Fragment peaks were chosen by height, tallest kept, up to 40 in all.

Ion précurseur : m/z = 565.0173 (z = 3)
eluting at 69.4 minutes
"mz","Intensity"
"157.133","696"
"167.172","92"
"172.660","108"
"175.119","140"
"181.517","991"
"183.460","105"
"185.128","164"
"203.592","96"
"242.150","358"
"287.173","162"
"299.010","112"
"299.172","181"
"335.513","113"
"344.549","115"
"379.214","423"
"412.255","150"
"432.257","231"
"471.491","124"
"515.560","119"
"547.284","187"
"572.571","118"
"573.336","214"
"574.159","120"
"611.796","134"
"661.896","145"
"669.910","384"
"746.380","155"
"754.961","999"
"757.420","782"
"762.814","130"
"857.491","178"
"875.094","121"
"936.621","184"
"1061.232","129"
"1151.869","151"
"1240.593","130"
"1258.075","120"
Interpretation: AIGLQILKVPLDSLGR
P(correct): 0.90
Other contenders: none close
Mods: none; Theoretical neutral mass: 1692.0298 Da; Mass error: +0.2 ppm; Explained intensity: 55%; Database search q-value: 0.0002; Source protein: Calpain catalytic domain-containing protein (CHLRE_10g448850v5, A0A2K3DB06); Location: 524-539; Species: Chlamydomonas reinhardtii; Measured neutral mass: 1692.030 Da
Annotated peaks: [(754.96, "y14++"), (757.42, "y7"), (157.13, "a2"), (379.21, "y7++"), (669.91, "y12++"), (242.15, "b3"), (432.26, "y4"), (547.28, "y5"), (936.62, "b9"), (299.17, "int GLQ"), (185.13, "b2"), (412.26, "int IGLQ"), (175.12, "y1")]

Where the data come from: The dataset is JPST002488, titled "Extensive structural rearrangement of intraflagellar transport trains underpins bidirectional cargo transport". Sample origin: Chlamydomonas reinhardtii. Recorded for this sample: strain: CC-4422 (dhc1b-3, mt+); genotype: dhc1b-3 temperature-sensitive dynein-2 heavy chain mutant; material: cilia; treatment: 34 °C for 10 hours, in situ DSSO cross-linking; medium: Tris-acetate-phosphate (TAP); extract: DSSO cross-linked peptides, size exclusion chromatography fraction; fraction: SEC C4. For digestion, trypsin was used. Instrument for these spectra: Orbitrap Eclipse.